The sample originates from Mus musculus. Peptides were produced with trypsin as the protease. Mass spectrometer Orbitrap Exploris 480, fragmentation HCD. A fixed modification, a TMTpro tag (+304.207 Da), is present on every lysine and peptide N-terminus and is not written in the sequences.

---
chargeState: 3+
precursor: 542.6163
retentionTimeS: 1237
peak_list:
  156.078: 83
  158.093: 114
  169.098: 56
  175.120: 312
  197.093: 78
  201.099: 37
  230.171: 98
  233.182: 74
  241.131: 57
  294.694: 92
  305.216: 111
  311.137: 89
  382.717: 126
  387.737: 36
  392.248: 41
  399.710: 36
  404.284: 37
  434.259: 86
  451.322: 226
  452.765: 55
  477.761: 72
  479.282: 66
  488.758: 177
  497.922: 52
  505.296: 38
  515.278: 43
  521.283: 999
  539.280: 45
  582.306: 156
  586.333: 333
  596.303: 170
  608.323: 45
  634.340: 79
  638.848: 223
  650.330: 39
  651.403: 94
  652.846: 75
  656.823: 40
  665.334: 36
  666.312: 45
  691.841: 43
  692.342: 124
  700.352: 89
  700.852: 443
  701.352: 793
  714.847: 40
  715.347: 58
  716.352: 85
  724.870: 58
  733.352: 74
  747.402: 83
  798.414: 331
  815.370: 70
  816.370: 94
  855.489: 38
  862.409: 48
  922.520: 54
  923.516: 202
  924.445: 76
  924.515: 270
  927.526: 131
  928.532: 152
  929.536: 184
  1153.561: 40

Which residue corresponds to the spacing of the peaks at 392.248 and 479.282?
Gap: 87.034 | Match: serine (S) | Residue mass: 87.032

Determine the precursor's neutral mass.
That works out to 1624.827 Da: (m/z − 1.00728) × 3.

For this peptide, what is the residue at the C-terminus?
R, that is, arginine.

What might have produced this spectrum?
SSERPDTNLM[Oxidation]R (confident)

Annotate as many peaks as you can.
y1-NH3	158.09
y1	175.12
intact tag	305.22
b4²⁺	382.72
b1	392.25
b2	479.28
b6²⁺	488.76
precursor-CH4SO³⁺	521.28
b7²⁺	539.28
y5-CH4SO	586.33
b8²⁺	596.30
b3	608.32
y5	650.33
b9²⁺	652.85
b4-NH3	747.40
y7-CH4SO	798.41
y7	862.41

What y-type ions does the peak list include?
y1, y5 and y7.